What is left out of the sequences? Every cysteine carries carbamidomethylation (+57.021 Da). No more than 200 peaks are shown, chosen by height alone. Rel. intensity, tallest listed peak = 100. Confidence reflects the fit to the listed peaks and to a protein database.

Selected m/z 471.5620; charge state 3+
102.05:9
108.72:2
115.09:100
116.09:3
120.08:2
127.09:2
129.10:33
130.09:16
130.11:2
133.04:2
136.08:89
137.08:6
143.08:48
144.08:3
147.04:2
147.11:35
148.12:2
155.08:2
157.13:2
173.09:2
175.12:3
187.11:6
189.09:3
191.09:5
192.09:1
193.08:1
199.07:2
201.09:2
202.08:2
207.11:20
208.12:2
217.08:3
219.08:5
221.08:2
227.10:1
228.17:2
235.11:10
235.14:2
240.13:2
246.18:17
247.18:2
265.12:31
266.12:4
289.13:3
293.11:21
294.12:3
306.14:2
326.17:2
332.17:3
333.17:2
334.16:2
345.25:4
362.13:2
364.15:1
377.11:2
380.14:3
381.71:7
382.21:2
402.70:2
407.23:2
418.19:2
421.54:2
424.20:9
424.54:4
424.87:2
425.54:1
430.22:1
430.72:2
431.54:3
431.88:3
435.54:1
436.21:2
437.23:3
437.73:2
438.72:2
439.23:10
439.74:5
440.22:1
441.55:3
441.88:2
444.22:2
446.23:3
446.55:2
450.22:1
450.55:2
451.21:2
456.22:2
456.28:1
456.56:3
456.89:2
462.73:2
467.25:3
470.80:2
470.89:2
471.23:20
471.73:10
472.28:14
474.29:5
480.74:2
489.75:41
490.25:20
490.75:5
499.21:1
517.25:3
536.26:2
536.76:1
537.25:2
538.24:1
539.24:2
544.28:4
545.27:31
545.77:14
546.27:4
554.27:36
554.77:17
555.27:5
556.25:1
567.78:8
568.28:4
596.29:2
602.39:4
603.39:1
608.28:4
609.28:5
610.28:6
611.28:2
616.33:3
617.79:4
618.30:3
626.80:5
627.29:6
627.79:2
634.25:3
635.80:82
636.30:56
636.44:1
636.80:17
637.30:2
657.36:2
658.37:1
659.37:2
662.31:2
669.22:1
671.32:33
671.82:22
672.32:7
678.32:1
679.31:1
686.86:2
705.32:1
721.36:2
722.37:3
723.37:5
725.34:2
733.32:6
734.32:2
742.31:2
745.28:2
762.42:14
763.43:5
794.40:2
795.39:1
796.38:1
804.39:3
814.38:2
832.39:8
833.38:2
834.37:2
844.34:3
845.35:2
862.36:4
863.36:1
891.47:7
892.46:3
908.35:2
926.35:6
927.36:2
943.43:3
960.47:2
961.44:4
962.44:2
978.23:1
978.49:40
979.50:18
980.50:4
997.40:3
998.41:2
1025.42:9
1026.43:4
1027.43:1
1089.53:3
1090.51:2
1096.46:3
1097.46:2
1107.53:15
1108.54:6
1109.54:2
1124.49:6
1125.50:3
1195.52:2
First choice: AAYESECKEVVK
Confidence: secure
Elemental formula: C60H97N15O22S
Theoretical neutral mass: 1411.6653 Da
Cleavages seen: 11 of 11
From protein: Protein translocase subunit SecA (secA, A0A6N2WLR3)
Protein positions: 937-948
Taxon: Bacteroides intestinalis
Peak labels: 102.05 imm(E) | 115.09 a2 | 116.09 a2 isotope | 129.10 y1-H2O | 130.09 y1-NH3 | 130.11 y1-H2O isotope | 133.04 imm(C(cam)) | 136.08 imm(Y) | 137.08 imm(Y) isotope | 143.08 b2 | 144.08 b2 isotope | 147.11 y1 | 148.12 y1 isotope | 189.09 int ES-CO | 199.07 int ES-H2O | 207.11 int AY-CO | 208.12 int AY-CO isotope | 217.08 int ES | 228.17 y2-H2O | 235.11 int AY | 246.18 y2 | 247.18 y2 isotope | 265.12 int YE-CO | 266.12 int YE-CO isotope | 289.13 int CK | 293.11 int YE | 294.12 int YE isotope | 306.14 b3 | 345.25 y3 | 362.13 int YES-H2O | 377.11 int SEC | 380.14 int YES | 381.71 y6++ | 382.21 y6++ isotope | 424.20 y10+++ | 424.54 y10+++ isotope | 424.87 y10+++ 2nd isotope | 437.23 y7-H2O++ | 437.73 y7-H2O++ isotope | 446.23 y7++ | 456.28 y4-H2O | 474.29 y4 | 480.74 y8-H2O++ | 489.75 y8++ | 490.25 y8++ isotope | 490.75 y8++ 2nd isotope | 545.27 y9-H2O++ | 545.77 y9-H2O++ isotope | 546.27 y9-H2O++ 2nd isotope | 554.27 y9++ | 554.77 y9++ isotope | 555.27 y9++ 2nd isotope | 602.39 y5 | 603.39 y5 isotope | 626.80 y10-H2O++ | 627.29 y10-NH3++ | 627.79 y10-NH3++ isotope | 635.80 y10++ | 636.30 y10++ isotope | 636.80 y10++ 2nd isotope | 637.30 y10++ 3rd isotope | 671.32 y11++ | 671.82 y11++ isotope | 672.32 y11++ 2nd isotope | 762.42 y6 | 891.47 y7 | 892.46 y7 isotope | 960.47 y8-H2O | 978.49 y8 | 979.50 y8 isotope | 980.50 y8 2nd isotope | 1090.51 y9-NH3 | 1107.53 y9 | 1108.54 y9 isotope | 1109.54 y9 2nd isotope
Probably co-isolated: M[Oxidation]AIANTM[Oxidation]R, charge 2, m/z 470.22; its peaks: 175.12 y1 | 219.08 b2 | 332.17 b3 | 537.25 y4 | 608.28 y5 | 618.30 b6

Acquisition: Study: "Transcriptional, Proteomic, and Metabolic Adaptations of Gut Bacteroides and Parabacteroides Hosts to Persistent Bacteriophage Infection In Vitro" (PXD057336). Digestion was done with trypsin. The spectra come from Orbitrap Exploris 480, and fragmentation was by HCD.